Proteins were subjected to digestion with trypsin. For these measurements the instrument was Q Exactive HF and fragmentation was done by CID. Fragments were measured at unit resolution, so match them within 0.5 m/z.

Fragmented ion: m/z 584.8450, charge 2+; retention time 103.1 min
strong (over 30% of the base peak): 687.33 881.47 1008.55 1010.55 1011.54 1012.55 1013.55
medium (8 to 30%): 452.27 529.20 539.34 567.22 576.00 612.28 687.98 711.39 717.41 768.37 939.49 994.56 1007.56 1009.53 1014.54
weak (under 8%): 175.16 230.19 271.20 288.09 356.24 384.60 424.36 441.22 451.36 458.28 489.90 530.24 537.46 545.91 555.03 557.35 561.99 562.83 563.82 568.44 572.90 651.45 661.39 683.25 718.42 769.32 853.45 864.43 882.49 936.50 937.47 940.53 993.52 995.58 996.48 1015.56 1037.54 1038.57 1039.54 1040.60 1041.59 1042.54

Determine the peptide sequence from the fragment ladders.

A neutral mass of 1167.675 Da follows from the precursor at m/z 584.8450 with charge 2+.

The y ladder begins at 19.018 (water plus a proton) and is read from the C-terminus:
y1 175.16: +156.14 = R
y2 288.09: +112.93 = L/I
y4 458.28: +170.19 = a gap that may be A + V, or G + L/I (this step gives no order)
y5 557.35: +99.07 = V
y6 717.41: +160.06 = C(+57.02)
What remains between the final y ion and the whole peptide (MH+)? 451.27 = F with the terminal +304.21

With a proton (1.007) as the starting point, the b ladder from the N-terminus reads:
b1 452.27: +451.26 = F with the terminal +304.21
b2 612.28: +160.01 = C(+57.02)
b3 711.39: +99.11 = V
b4 768.37: +56.98 = G
b5 881.47: +113.10 = L/I
b6 994.56: +113.09 = L/I
From: last b ion; to: whole peptide (MH+ - H2O); difference: 156.11 = R

Answer: the peptide is (tmtpro)-FC(cam)VGLLR, with calculated mass 1167.676 Da. These steps cannot tell L from I.

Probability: 0.99
Assigned peaks:
y1	175.16
y2-17	271.20
y2	288.09
a1	424.36
y4-17	441.22
b1	452.27
y4	458.28
y5-18	539.34
y5	557.35
parent-18(2+)	576.00
b2	612.28
b3	711.39
y6	717.41
y6 isotope	718.42
b4	768.37
b4 isotope	769.32
a5	853.45
b5	881.47
b5 isotope	882.49
b6	994.56
b6 isotope	995.58